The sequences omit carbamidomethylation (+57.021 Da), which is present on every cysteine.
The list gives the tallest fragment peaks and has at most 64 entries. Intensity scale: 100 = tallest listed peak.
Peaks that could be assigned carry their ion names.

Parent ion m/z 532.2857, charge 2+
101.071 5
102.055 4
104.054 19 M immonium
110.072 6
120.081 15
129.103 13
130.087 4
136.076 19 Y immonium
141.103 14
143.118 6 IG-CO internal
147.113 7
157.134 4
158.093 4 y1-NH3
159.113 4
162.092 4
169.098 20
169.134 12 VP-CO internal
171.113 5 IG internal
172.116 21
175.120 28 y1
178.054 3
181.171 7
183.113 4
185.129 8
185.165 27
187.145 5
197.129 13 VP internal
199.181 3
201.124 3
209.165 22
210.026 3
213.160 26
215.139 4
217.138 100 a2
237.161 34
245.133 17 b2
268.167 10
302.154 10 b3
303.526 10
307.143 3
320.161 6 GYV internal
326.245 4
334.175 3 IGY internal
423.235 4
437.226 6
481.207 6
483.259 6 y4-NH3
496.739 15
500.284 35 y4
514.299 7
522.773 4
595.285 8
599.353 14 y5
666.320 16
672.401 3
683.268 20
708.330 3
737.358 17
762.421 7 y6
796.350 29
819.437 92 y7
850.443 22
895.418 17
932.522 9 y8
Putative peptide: MIGYVPIDR (prob. 99%)
Modifications: none
Share of listed intensity explained: 46%
Protein: Signal peptidase I (lepB, A0ABT6TK68)
Observed mass: 1062.557 Da
Stretches of unproven order: P6-D8
Probably co-isolated: VLLAAGDTFR/2 at m/z 531.80, with b2 213.160, b3 326.245, y3 423.235, y5 595.285, y6 666.320, y7 737.358, y8 850.443

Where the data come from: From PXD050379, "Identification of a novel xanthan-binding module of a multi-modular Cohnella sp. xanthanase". Organism of origin: Cohnella sp. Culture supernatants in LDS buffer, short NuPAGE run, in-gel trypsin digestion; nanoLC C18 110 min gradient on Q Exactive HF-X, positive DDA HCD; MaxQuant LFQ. Experimental condition: strain: 56 VKM B-36720; genome: JAZDQE000000000; material: culture supernatant (secretome); extract: in-gel tryptic digest. Protein digestion was performed with trypsin. Tandem mass spectra were obtained by HCD.